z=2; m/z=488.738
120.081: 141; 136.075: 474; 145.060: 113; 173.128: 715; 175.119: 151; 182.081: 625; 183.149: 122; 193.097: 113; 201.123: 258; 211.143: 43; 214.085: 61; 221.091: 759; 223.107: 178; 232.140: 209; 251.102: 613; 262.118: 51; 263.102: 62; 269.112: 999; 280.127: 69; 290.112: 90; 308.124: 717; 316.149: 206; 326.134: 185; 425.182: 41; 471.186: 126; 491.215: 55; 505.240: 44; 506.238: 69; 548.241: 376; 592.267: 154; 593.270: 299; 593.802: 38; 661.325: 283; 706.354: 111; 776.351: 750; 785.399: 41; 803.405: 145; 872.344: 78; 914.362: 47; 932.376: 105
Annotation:
mz,ion
175.119,y1
232.140,y2
491.215,y5
548.241,y6
661.325,y7
776.351,y8
201.123,b2
316.149,b3
173.128,a2
Peptide matches:
  TVDLGSGDGR | 99%
Modified residues: none | Explained intensity: 31% | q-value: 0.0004 | Neutral mass: 975.461 Da

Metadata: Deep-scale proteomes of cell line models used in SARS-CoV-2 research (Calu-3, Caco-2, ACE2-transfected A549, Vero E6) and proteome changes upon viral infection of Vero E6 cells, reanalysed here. Digestion was done with trypsin. Note that the instrument was Orbitrap Fusion Lumos.